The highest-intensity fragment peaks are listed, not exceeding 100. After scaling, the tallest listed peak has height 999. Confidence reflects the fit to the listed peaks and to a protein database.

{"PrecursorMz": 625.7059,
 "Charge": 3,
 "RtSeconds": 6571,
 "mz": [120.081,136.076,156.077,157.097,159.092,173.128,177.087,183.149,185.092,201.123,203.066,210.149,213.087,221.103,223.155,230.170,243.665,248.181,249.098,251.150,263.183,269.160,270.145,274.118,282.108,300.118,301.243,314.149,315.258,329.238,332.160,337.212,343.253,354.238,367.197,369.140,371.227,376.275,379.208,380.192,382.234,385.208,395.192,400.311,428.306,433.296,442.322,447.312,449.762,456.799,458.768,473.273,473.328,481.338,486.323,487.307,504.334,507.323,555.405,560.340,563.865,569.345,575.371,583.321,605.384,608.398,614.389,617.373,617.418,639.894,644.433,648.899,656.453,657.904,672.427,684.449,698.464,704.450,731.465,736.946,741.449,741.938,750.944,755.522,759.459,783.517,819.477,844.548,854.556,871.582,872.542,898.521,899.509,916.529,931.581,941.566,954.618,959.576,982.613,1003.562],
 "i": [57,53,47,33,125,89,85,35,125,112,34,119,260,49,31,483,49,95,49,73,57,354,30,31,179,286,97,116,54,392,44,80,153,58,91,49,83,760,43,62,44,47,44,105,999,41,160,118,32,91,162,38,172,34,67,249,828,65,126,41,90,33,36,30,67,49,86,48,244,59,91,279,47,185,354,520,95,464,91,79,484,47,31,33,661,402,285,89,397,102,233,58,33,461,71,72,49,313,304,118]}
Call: (+229.16)-VVPFSLSPDSLQK(+229.16)
Est. probability: 0.99
Also possible: none in contention
Calculated monoisotopic mass: 1874.0919 Da
Precursor mass error: +2.1 ppm
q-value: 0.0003
Peaks accounted for:
m/z 376.275: y1+ +K(+229.16)
m/z 504.334: y2+ +Q
m/z 617.418: y3+ +L
m/z 704.450: y4+ +S
m/z 819.477: y5+ +D
m/z 916.529: y6+ +P
m/z 458.768: y6++
m/z 1003.562: y7+ +S
m/z 329.238: b1+ +(+229.16)-V
m/z 428.306: b2+ +V
m/z 672.427: b4+ +PF
m/z 759.459: b5+ +S
m/z 872.542: b6+ +L
m/z 959.576: b7+ +S
m/z 486.323: y2-H2O+
m/z 487.307: y2-NH3+
m/z 898.521: y6-H2O+
m/z 899.509: y6-NH3+
m/z 449.762: y6-H2O++
m/z 741.449: b5-H2O+
m/z 941.566: b7-H2O+
m/z 301.243: a1+
m/z 400.311: a2+
m/z 644.433: a4+
m/z 731.465: a5+
m/z 844.548: a6+
m/z 931.581: a7+
m/z 157.097: internal SP-CO
m/z 173.128: internal SL-CO
m/z 185.092: internal SP
m/z 201.123: internal SL
m/z 203.066: internal DS
m/z 213.087: internal PD
m/z 282.108: internal SPD-H2O
m/z 300.118: internal SPD
m/z 314.149: internal PFS-H2O
m/z 332.160: internal PFS
m/z 385.208: internal SLSP
m/z 120.081: immonium F
m/z 230.170: whole tag

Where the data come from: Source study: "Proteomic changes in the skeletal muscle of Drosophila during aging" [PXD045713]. The origin of the sample is Drosophila melanogaster. Conditions of this sample: run type: fraction series; strain: w1118; material: thorax (skeletal muscle), male; mixed conditions: age 1 week and 8 weeks; fraction: 10. The peptides result from digestion with trypsin. Instrument: Orbitrap Fusion, HCD.